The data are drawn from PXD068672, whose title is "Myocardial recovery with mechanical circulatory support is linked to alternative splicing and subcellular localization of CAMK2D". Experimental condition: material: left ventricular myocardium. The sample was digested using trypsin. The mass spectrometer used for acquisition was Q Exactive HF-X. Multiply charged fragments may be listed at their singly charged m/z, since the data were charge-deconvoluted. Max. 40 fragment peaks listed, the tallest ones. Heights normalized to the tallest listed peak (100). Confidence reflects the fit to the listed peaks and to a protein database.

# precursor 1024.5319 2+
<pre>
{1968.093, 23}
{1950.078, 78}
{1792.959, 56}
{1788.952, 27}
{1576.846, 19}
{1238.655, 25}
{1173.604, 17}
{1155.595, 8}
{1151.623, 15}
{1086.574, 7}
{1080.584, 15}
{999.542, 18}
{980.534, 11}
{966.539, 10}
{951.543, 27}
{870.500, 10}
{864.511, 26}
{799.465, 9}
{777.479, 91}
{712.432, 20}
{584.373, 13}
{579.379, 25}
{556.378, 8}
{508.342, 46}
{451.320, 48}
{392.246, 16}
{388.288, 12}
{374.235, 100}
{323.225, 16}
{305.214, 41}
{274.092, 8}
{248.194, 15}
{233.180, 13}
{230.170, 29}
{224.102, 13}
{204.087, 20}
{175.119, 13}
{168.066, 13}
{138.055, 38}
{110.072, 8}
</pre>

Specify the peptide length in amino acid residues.
Residues: 14.

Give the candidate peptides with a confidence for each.
- (tmtpro)-S(ph)PLQSAESSPTAGK(tmtpro) (0.99)

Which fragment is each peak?
305.214: whole tag, 451.320: y1, 508.342: y2, 579.379: y3, 584.373: b3-H3PO4, 712.432: b4-H3PO4, 777.479: y5, 799.465: b5-H3PO4, 864.511: y6, 870.500: b6-H3PO4, 951.543: y7, 999.542: b7-H3PO4, 1080.584: y8, 1086.574: b8-H3PO4, 1151.623: y9, 1173.604: b9-H3PO4, 1238.655: y10, 1576.846: y13

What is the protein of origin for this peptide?
Testis-expressed protein 2 (TEX2, Q8IWB9), residues 794 to 807.

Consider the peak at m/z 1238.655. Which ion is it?
m/z 1238.655 is labelled y10, which refers to the last 10 residues (SAESSPTAGK), charge 1+.